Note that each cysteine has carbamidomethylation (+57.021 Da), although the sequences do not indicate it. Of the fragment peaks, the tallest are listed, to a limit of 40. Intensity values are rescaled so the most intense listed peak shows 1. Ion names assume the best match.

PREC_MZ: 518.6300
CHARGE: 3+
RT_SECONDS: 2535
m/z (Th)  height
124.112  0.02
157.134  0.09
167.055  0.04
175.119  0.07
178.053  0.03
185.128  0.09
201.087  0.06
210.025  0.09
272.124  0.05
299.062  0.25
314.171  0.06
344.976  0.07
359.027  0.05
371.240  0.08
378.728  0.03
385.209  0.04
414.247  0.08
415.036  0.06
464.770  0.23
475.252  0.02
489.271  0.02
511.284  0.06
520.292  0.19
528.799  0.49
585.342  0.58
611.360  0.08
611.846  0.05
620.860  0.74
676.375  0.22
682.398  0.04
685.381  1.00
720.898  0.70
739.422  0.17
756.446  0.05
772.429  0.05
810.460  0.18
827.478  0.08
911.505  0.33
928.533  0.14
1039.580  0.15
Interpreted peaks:
- a2, 157.134
- y1, 175.119
- b2, 185.128
- int AE, 201.087
- int AEA, 272.124
- b3, 314.171
- y3, 371.240
- y7^2+, 378.728
- b4, 385.209
- y8^2+, 414.247
- y9^2+, 464.770
- y10^2+, 528.799
- y11^2+, 585.342
- y5-NH3, 611.360
- y12^2+, 620.860
- y13-H2O^2+, 676.375
- y6-NH3, 682.398
- y13^2+, 685.381
- y14^2+, 720.898
- y7-NH3, 739.422
- y7, 756.446
- y8-NH3, 810.460
- y8, 827.478
- y9-NH3, 911.505
- y9, 928.533
Peptide call: LAEALQTAGATRPVR
Posterior probability: 0.99
Mods: none
Calculated monoisotopic mass: 1552.8685 Da
Backbone bonds with an ion: 10 of 14
Organism: Chlamydomonas reinhardtii
Measured neutral mass: 1552.868 Da
Order not shown by the fragments: G9-R12, P13-V14

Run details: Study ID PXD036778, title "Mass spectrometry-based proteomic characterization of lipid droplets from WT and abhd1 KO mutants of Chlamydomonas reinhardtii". The sample was taken from Chlamydomonas reinhardtii. Conditions of this sample: material: isolated lipid droplets; treatment: nitrogen starvation; genotype: abhd1-1 knockout. Digestion protease: trypsin. Data acquired on Q Exactive HF.